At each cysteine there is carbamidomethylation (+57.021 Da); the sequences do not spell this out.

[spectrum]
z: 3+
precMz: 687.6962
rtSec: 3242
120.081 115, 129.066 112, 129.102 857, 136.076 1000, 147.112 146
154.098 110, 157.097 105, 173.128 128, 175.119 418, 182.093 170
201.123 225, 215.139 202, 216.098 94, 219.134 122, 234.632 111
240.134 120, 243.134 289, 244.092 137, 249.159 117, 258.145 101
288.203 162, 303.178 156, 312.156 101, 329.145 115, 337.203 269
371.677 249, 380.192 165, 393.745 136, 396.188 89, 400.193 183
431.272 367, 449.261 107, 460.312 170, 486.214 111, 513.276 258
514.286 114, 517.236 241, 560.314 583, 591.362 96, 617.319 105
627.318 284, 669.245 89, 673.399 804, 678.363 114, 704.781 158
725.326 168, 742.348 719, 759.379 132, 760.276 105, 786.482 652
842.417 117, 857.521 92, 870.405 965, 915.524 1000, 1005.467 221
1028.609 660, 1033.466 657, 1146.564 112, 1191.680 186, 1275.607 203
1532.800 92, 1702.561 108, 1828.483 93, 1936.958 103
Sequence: RDQLNDQYLELLEKQR
Reliability: high
Mods: none | Formula: C88H145N27O30 | Mass error: +0.8 ppm | Share of listed intensity explained: 69% | Bond coverage: 13 of 15 | Taxon: Homo sapiens | Measured neutral mass: 2060.067 Da | Order taken from the database: R1-Q3
Fragment ions: 175.12 y1, 303.18 y2, 431.27 y3, 560.31 y4, 673.40 y5, 337.20 y5^2, 786.48 y6, 393.75 y6^2, 915.52 y7, 1028.61 y8, 1191.68 y9, 400.19 b3, 513.28 b4, 627.32 b5, 742.35 b6, 371.68 b6^2, 870.41 b7, 1033.47 b8, 517.24 b8^2, 449.26 y7-18^2, 725.33 b6-17, 1005.47 a8, 215.14 internal LE-28, 216.10 internal DQ-28, 240.13 internal EK-18, 243.13 internal LE, 244.09 internal DQ, 258.15 internal EK, 136.08 immonium Y

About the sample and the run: The material is from Homo sapiens. The sample: clinical group: histologically normal; time: fetal; material: ovary; extract: basic reversed-phase peptide fractionation; method: basic reversed-phase fractionation, LTQ Orbitrap Elite; fraction: 06. Enzyme used for proteolysis: trypsin. Fragmentation technique: HCD.